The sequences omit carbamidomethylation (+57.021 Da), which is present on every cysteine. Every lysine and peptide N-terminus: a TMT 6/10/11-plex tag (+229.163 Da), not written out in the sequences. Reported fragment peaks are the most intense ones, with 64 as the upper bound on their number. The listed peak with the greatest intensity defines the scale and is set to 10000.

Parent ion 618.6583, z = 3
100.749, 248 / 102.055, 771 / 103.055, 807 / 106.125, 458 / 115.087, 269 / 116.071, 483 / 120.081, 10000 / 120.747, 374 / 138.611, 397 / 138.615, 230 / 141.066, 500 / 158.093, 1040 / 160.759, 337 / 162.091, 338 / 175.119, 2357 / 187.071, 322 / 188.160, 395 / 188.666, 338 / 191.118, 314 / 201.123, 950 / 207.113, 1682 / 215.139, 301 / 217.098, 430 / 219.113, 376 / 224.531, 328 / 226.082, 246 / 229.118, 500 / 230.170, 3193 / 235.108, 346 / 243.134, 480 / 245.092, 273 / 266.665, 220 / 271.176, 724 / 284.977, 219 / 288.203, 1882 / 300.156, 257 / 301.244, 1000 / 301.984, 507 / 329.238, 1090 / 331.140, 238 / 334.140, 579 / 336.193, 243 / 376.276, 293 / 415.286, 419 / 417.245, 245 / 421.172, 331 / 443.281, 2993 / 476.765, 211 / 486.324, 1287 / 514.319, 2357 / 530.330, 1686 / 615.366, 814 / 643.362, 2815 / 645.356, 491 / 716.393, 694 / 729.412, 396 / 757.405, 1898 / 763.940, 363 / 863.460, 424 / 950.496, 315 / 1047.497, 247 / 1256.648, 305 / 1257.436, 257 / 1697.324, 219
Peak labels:
175.119  y_1
288.203  y_2
417.245  y_3
530.330  y_4
645.356  y_5
716.393  y_6
863.460  y_7
950.496  y_8
329.238  b_1
443.281  b_2
514.319  b_3
643.362  b_4
757.405  b_5
158.093  y_1-NH3
271.176  y_2-NH3
301.244  a_1
415.286  a_2
486.324  a_3
615.366  a_4
729.412  a_5
187.071  int AD
191.118  int FA-CO
201.123  int DL-CO
207.113  int FS-CO
215.139  int LE-CO
217.098  int FS-H2O
219.113  int FA
229.118  int DL
235.108  int FS
243.134  int LE
300.156  int ADL
334.140  int FAD
421.172  int SFAD
102.055  immonium E
120.081  immonium F
230.170  tag ion
Peptide candidates:
* VNAENFSFADLELR [99%]
Mods: only the fixed ones
Formula: C80[13C]4H129N20[15N]O26
Theoretical neutral mass: 1852.9522 Da
Matched intensity: 83%
Cleavages seen: 13 of 13
Order taken from the database: none

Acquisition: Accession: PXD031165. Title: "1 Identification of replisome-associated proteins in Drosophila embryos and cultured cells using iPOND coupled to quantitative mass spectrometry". In terms of species, the sample is from Drosophila melanogaster. Sample conditions: material: whole embryos; time: 3-5 h after egg laying (post-MZT); extract: iPOND streptavidin pull-down of EdU-labelled nascent chromatin; multiplexed conditions: EdU pulse and thymidine chase replicates. Proteins were digested with trypsin. Fragmented using HCD.